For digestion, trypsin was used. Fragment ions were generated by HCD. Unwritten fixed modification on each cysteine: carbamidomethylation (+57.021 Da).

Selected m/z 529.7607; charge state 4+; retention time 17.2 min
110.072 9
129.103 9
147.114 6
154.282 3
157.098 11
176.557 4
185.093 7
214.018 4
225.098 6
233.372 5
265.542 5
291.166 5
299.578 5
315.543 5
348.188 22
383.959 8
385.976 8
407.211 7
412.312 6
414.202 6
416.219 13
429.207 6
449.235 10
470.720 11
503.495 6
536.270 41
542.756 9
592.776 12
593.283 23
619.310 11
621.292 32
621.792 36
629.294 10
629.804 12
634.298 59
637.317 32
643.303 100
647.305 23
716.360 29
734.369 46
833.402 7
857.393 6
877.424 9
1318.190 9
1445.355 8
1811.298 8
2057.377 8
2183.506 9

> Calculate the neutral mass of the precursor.
(m/z − 1.00728) × 4 = 2115.014 Da.

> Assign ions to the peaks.
110.072	H immonium
129.103	y1-18
147.114	y1
157.098	a2
185.093	b2
225.098	int SH
291.166	y3
348.188	y4
407.211	y9-18^2
416.219	y9^2
429.207	b12^3
449.235	y5
470.720	b9^2
536.270	y6
592.776	b11^2
619.310	y7-18
634.298	b12-18^2
637.317	y7
643.303	b12^2
716.360	y8-18
734.369	y8

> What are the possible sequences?
SPSHSSSNRPFTPPTSTGGSK
Probability: 99%

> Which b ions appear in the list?
b2, b9, b11 and b12.

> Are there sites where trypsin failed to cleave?
There are none.

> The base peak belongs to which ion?
The ion observed at m/z 643.303 is b12^2. It represents the first 12 residues (SPSHSSSNRPFT), charge 2+.

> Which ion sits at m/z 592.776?
That peak, m/z 592.776, is b11^2: the first 11 residues (SPSHSSSNRPF), charge 2+.